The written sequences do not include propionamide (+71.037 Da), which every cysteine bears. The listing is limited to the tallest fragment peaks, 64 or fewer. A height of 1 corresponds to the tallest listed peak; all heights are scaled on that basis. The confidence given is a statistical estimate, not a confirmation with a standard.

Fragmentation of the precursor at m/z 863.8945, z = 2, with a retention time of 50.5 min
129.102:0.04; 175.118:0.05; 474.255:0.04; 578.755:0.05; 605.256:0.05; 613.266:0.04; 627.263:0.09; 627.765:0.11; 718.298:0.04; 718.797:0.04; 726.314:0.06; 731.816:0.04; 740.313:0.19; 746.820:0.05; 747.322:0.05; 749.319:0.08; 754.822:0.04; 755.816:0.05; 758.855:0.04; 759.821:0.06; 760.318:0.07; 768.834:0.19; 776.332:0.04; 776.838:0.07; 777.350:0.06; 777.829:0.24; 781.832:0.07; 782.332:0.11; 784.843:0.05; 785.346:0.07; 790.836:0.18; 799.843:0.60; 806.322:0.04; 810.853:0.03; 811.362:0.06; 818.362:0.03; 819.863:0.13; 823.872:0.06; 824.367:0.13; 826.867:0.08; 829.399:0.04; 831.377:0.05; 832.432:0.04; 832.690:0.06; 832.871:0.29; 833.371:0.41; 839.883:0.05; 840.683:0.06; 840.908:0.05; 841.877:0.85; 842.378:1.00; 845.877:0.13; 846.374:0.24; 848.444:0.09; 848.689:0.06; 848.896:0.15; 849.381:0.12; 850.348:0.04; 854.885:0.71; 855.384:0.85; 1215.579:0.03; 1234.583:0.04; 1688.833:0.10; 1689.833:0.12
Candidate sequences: no confident match

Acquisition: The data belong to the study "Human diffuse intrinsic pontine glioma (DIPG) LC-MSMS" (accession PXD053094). This one is from Homo sapiens. Experimental condition: material: anti-Flag immunoprecipitate from whole-cell lysate; extract: Flag affinity pull-down, SDS-PAGE gel bands. Cleavage enzyme: trypsin. Fragment spectra were generated by HCD and measured on Q Exactive HF.